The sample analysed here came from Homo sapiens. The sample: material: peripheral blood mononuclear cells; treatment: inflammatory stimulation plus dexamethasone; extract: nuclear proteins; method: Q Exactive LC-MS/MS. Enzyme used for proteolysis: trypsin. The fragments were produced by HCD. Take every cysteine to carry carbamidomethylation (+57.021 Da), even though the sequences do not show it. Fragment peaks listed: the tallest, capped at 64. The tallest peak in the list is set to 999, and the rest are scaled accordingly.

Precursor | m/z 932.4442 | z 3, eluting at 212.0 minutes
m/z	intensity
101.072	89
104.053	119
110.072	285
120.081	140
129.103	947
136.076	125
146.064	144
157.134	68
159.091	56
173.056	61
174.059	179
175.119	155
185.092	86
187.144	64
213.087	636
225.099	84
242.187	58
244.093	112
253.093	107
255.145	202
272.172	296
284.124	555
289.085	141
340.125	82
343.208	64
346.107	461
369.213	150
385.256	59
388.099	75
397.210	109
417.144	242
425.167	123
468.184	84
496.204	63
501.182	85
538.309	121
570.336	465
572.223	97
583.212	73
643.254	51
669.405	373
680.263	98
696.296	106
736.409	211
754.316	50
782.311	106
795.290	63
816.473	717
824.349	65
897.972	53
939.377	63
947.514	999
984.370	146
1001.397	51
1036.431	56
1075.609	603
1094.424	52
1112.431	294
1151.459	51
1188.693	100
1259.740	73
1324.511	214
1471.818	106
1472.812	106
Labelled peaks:
| m/z | ion |
|---|---|
| 175.119 | y1 |
| 272.172 | y2 |
| 385.256 | y3 |
| 570.336 | y5 |
| 669.405 | y6 |
| 816.473 | y7 |
| 947.514 | y8 |
| 1075.609 | y9 |
| 538.309 | y9++ |
| 1188.693 | y10 |
| 1259.740 | y11 |
| 1471.818 | y13 |
| 736.409 | y13++ |
| 255.145 | y2-NH3 |
| 897.972 | y16-NH3++ |
| 1094.424 | b10-H2O |
| 185.092 | int(PD-CO) |
| 213.087 | int(PD) |
| 225.099 | int(HS) |
| 242.187 | int(IK) |
| 244.093 | int(DQ) |
| 253.093 | int(DH) |
| 284.124 | int(PDA) |
| 340.125 | int(DHS) |
| 397.210 | int(PDAI) |
| 425.167 | int(PDPD) |
| 468.184 | int(HSDQ) |
| 496.204 | int(PDPDA) |
| 101.072 | immonium Q |
| 104.053 | immonium M |
| 110.072 | immonium H |
| 120.081 | immonium F |
| 1472.812 | y13 isotope |
Assignment: [Carbamyl]-MNGALDHSDQPDPDAIKMFVGQIPR [confident]
Mods: carbamylation on the N-terminus; Formula: C119H187N35O39S2; Matched intensity: 63%; Bonds covered: 11 of 24; Protein: CUGBP Elav-like family member 2 (CELF2, O95319); Measured neutral mass: 2794.311 Da; Stretches of unproven order: M1-D12, P13-D14, G21-Q22